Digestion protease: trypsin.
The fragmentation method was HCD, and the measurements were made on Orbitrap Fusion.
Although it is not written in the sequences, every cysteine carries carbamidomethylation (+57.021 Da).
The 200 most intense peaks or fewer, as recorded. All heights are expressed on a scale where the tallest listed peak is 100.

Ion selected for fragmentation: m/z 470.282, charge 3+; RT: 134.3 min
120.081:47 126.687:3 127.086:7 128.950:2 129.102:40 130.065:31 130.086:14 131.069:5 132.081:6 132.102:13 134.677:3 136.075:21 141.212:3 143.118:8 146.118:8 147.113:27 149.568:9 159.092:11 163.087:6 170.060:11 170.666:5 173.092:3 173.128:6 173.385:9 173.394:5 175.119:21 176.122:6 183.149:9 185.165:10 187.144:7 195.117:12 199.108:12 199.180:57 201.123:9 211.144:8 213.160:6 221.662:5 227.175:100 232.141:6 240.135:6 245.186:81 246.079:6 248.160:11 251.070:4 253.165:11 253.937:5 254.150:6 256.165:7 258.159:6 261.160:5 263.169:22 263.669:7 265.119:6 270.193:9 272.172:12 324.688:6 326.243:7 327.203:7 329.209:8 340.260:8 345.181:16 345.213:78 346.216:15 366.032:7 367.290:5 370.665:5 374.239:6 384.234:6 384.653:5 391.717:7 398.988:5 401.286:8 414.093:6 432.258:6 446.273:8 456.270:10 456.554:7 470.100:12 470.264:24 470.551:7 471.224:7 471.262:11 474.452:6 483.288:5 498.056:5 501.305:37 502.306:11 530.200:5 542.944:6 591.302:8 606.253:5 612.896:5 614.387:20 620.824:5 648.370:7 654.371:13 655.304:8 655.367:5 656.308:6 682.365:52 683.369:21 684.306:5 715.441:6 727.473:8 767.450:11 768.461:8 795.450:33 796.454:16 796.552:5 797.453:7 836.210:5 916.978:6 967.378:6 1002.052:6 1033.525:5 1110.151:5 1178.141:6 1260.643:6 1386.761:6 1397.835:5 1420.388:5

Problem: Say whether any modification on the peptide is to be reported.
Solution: No, there is none to report.

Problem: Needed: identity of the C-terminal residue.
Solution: K, lysine.

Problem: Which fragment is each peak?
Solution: 147.11 [y1 +K]; 248.16 [y2 +T]; 345.21 [y3 +P]; 501.31 [y5 +GV]; 614.39 [y6 +I]; 727.47 [y7 +L]; 648.37 [y11 2+]; 270.19 [b2 +LR]; 456.27 [b3 +W]; 682.37 [b5 +PE]; 795.45 [b6 +L]; 129.10 [y1-H2O]; 130.09 [y1-NH3]; 327.20 [y3-H2O]; 253.17 [b2-NH3]; 127.09 [b2-NH3 2+]; 654.37 [a5]; 767.45 [a6]; 254.15 [int(GVP)]; 159.09 [imm(W)]; 346.22 [y3 13C]; 502.31 [y5 13C]; 683.37 [b5 13C]; 796.45 [b6 13C]; 797.45 [b6 13C2]

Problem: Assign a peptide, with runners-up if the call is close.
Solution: LRWPELIGVPTK
Chance of being right: 99%
Alternatives: none found